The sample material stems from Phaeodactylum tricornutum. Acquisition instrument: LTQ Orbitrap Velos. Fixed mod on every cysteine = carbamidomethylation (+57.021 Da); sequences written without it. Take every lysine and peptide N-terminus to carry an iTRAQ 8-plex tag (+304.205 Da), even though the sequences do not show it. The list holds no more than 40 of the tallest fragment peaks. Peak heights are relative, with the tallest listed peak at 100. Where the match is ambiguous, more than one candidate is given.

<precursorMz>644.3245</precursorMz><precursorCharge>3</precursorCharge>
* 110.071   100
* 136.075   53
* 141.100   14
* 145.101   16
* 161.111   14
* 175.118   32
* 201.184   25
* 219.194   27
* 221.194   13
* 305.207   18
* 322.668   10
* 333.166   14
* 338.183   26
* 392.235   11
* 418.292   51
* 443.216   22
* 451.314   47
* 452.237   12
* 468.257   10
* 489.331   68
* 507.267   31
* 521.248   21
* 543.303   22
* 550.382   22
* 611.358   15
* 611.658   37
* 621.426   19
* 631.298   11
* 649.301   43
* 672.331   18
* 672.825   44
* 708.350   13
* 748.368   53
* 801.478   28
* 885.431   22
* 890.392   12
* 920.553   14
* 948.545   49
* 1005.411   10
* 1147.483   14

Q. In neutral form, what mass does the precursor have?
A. It is 1929.952 Da, since (m/z − 1.00728) × 3 gives that value.

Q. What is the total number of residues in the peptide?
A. Peptide length = 14 residues.

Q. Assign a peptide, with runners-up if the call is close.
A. IAPGTGFHVQNS[Phospho]YR [0.90]

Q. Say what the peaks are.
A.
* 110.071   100 imm. H
* 136.075   53 imm. Y
* 141.100   14 n/a
* 145.101   16 n/a
* 161.111   14 n/a
* 175.118   32 y1
* 201.184   25 n/a
* 219.194   27 n/a
* 221.194   13 n/a
* 305.207   18 whole tag
* 322.668   10 n/a
* 333.166   14 n/a
* 338.183   26 y2
* 392.235   11 n/a
* 418.292   51 b1
* 443.216   22 y7-H3PO4++
* 451.314   47 n/a
* 452.237   12 n/a
* 468.257   10 n/a
* 489.331   68 b2
* 507.267   31 n/a
* 521.248   21 y4-H3PO4
* 543.303   22 b8++
* 550.382   22 n/a
* 611.358   15 n/a
* 611.658   37 prec-H3PO4+++
* 621.426   19 n/a
* 631.298   11 n/a
* 649.301   43 y5-H3PO4
* 672.331   18 n/a
* 672.825   44 y12-H3PO4++
* 708.350   13 y13-H3PO4++
* 748.368   53 y6-H3PO4
* 801.478   28 b6
* 885.431   22 y7-H3PO4
* 890.392   12 n/a
* 920.553   14 a7
* 948.545   49 b7
* 1005.411   10 n/a
* 1147.483   14 n/a

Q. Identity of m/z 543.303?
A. What appears at m/z 543.303 is b8++, namely the first 8 residues (IAPGTGFH), charge 2+.

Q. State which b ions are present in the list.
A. b1, b2, b6, b7 and b8.